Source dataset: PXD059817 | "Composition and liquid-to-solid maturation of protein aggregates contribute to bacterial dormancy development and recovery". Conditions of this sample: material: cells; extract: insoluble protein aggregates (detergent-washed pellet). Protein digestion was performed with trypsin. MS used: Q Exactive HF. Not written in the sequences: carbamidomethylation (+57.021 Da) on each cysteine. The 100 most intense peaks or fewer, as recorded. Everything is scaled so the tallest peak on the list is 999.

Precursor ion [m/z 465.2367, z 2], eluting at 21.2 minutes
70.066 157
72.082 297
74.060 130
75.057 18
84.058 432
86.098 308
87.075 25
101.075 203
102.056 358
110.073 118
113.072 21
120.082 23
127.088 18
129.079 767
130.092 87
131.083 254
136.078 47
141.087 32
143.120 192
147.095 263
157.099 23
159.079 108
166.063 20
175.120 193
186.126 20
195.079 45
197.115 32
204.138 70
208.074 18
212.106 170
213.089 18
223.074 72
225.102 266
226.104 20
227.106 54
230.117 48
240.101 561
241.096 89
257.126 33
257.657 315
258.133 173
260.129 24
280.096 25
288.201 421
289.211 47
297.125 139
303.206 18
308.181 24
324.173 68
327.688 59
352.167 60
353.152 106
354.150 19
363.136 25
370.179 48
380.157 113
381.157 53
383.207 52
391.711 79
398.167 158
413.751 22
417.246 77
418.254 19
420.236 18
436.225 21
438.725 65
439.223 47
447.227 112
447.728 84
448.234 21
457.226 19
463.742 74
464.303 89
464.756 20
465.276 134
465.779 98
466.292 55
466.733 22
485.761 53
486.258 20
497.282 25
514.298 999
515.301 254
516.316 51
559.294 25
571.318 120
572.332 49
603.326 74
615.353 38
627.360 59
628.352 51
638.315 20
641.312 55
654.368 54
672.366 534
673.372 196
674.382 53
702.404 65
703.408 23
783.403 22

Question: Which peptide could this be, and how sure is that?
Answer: EQGTPEIR
Chance of being right: 99%

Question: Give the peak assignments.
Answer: 514.298: y(4), 240.101: b(2)-H2O, 672.366: y(6), 288.201: y(2), 102.056: a(1), 257.657: y(4)++, 86.098: imm. L/I, 515.301: y(4) isotope, 673.372: y(6) isotope, 175.120: y(1), 398.167: b(4)-H2O, 70.066: imm. P, 297.125: b(3)-H2O, 74.060: imm. T, 391.711: y(7)-H2O++, 417.246: y(3), 327.688: y(6)-H2O++, 654.368: y(6)-H2O, 230.117: a(2), 615.353: y(5), 497.282: y(4)-NH3, 308.181: y(5)++, 783.403: y(7)-NH3

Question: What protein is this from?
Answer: Deoxyribose-phosphate aldolase (deoC, Q8XB36), residues 62 to 69.

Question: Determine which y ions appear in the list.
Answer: y1, y2, y3, y4, y5 and y6.

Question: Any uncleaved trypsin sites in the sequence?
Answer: Missed cleavages: none.

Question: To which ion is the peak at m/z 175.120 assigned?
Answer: The signal at m/z 175.120 corresponds to y(1), namely the last residue (R), charge 1+.